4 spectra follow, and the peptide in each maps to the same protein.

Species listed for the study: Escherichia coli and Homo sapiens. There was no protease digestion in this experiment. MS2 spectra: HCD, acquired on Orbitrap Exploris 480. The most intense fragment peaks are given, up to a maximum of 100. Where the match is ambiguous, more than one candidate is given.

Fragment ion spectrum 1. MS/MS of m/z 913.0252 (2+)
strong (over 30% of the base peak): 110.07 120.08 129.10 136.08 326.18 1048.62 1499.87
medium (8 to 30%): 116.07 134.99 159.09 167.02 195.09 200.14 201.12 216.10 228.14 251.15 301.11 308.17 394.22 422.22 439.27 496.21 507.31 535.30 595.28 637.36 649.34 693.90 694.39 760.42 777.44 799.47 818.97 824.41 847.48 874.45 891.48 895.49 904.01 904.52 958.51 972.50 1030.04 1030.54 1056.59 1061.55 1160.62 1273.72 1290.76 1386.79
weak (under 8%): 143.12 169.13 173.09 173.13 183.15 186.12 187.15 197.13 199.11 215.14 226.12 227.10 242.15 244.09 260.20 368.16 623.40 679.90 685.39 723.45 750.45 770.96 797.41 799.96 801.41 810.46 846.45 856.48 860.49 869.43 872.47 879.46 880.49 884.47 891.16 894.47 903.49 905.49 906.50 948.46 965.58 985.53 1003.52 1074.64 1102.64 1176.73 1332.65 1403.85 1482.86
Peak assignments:
y3+ +HGL: 326.18
y4+ +I: 439.27
y6+ +AL: 623.40
y10+: 1048.62
y12+ +NK: 1290.76
y13+ +L: 1403.85
y14++ +H: 770.96
y15++ +G: 799.47
b2+ +NL: 228.14
b4+ +GH: 422.22
b5+ +L: 535.30
b6+ +N: 649.34
b7+ +K: 777.44
b12+: 1273.72
b12++: 637.36
b13+ +L: 1386.79
b13++: 693.90
b14+ +I: 1499.87
b14++: 750.45
b15++ +H: 818.97
b16++ +G: 847.48
y3-H2O+: 308.17
b7-NH3+: 760.42
b8-H2O+: 856.48
b10-H2O+: 1056.59
b13-NH3++: 685.39
b14-NH3+: 1482.86
b15-NH3++: 810.46
a2+: 200.14
a4+: 394.22
a5+: 507.31
precursor-H2O++: 904.01
precursor-NH3++: 904.52
internal-SI-CO: 173.13
internal-GH: 195.09
internal-SI: 201.12
internal-IQ: 242.15
internal-HL: 251.15
imm. H: 110.07
Suggested sequence: NLGHLNKPSIQALIHGL
Probability correct: 0.99

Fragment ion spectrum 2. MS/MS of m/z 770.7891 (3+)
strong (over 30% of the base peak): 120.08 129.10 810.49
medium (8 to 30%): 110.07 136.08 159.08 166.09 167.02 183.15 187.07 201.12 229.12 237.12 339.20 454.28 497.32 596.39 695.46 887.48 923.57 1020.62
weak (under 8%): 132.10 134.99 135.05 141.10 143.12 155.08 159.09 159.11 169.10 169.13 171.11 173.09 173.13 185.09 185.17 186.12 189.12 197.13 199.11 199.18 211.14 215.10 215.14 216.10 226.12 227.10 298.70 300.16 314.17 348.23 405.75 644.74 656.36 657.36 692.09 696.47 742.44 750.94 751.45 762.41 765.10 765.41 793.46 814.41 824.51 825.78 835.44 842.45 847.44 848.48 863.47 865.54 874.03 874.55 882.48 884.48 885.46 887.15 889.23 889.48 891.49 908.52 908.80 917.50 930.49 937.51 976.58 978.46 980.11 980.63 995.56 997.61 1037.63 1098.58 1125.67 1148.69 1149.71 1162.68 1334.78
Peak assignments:
y1+ +F: 166.09
y2+ +A: 237.12
y9+: 976.58
y11+ +SV: 1162.68
y14++ +PIQ: 750.94
b5+: 497.32
b6+ +V: 596.39
b6++: 298.70
b7+ +V: 695.46
b7++: 348.23
b8+ +D: 810.49
b8++: 405.75
b9++ +P: 454.28
b10+ +I: 1020.62
b11+ +Q: 1148.69
b13+ +SV: 1334.78
b16++ +KGK: 824.51
b17++ +V: 874.03
b18++ +V: 923.57
b19++ +I: 980.11
b20++ +D: 1037.63
y14-NH3++: 742.44
b8-NH3+: 793.46
b15-H2O++: 751.45
internal-AV-CO: 143.12
internal-DA-CO: 159.08
internal-AV: 171.11
internal-PI-CO: 183.15
internal-KG: 186.12
internal-DA: 187.07
internal-ID-CO: 201.12
internal-PI: 211.14
internal-VD: 215.10
internal-QS: 216.10
internal-ID: 229.12
internal-IDA: 300.16
internal-VVD: 314.17
internal-PIQ: 339.20
imm. F: 120.08
Suggested sequence: RAVAVVVDPIQSVKGKVVIDAF
Probability correct: 0.99

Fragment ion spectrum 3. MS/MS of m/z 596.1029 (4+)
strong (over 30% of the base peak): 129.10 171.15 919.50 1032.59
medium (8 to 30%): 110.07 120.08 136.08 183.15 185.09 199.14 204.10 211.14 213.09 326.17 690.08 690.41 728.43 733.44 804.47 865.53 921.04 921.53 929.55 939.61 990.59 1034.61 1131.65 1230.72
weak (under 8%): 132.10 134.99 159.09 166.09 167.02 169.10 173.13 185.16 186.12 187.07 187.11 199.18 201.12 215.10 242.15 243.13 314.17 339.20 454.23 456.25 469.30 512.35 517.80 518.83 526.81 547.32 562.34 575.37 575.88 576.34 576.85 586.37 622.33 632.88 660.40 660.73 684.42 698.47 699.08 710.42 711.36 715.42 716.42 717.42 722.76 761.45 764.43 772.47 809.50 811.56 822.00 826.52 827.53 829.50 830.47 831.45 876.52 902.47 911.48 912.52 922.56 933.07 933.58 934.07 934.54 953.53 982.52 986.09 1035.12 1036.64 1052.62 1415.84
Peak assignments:
y2+ +NA: 204.10
y5+ +RLI: 586.37
y6+ +F: 733.44
y7+ +A: 804.47
y8+ +D: 919.50
y9+ +I: 1032.59
y10+ +V: 1131.65
y11+ +V: 1230.72
y13+ +GK: 1415.84
y14++ +K: 772.47
y15++ +V: 822.00
y16++ +S: 865.53
y17++ +Q: 929.55
y18++ +I: 986.09
y19+++ +P: 690.08
y20+++ +D: 728.43
y21+++ +V: 761.45
b2+ +VV: 199.14
b3+ +D: 314.17
b11++: 576.34
y2-NH3+: 187.07
y8-NH3+: 902.47
y17-NH3++: 921.04
a2+: 171.15
internal-SV-H2O: 169.10
internal-PI-CO: 183.15
internal-DP-CO: 185.09
internal-KG: 186.12
internal-SV: 187.11
internal-PI: 211.14
internal-DP: 213.09
internal-VD: 215.10
internal-IQ: 242.15
internal-DPI: 326.17
internal-PIQ: 339.20
internal-DPIQ: 454.23
imm. F: 120.08
y19+++ iso1: 690.41
Suggested sequence: VVDPIQSVKGKVVIDAFRLINA
Probability correct: 0.99

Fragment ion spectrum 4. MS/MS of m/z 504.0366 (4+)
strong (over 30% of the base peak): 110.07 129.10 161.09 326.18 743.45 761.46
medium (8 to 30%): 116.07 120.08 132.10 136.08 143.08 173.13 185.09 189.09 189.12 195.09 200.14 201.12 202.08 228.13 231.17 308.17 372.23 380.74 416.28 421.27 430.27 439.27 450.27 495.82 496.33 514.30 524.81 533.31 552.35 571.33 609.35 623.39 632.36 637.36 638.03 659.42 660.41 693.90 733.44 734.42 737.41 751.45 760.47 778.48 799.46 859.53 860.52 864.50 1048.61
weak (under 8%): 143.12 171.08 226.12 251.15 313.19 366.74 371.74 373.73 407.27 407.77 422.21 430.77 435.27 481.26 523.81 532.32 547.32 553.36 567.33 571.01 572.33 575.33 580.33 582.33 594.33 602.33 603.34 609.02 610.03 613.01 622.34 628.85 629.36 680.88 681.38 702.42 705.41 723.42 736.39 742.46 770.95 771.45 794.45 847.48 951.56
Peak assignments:
y1+ +L: 132.10
y2+ +G: 189.12
y3+ +H: 326.18
y4+ +I: 439.27
y5+ +L: 552.35
y6+ +A: 623.39
y7+ +Q: 751.45
y9+ +SI: 951.56
y10+ +P: 1048.61
y10++: 524.81
y13++ +LNK: 702.42
y14++ +H: 770.95
y14+++: 514.30
y15++ +G: 799.46
y15+++: 533.31
y16+++ +L: 571.01
y17+++ +N: 609.02
y18+++ +S: 638.03
b2+ +TS: 189.09
y3-H2O+: 308.17
y7-NH3+: 734.42
y13-NH3++: 693.90
b2-H2O+: 171.08
a2+: 161.09
internal-KPS: 313.19
internal-ALIH: 435.27
imm. H: 110.07
y17+++ iso1: 609.35
y14++ iso1: 771.45
Suggested sequence: TSNLGHLNKPSIQALIHGL
Probability correct: 0.99

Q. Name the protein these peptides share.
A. 26S proteasome non-ATPase regulatory subunit 14 (PSMD14, O00487, Homo sapiens).

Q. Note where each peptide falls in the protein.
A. RAVAVVVDPIQSVKGKVVIDAF (139-160), VVDPIQSVKGKVVIDAFRLINA (144-165), TSNLGHLNKPSIQALIHGL (178-196), NLGHLNKPSIQALIHGL (180-196).

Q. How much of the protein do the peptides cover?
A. The peptides cover 46 of the 310 residues, i.e. 15%.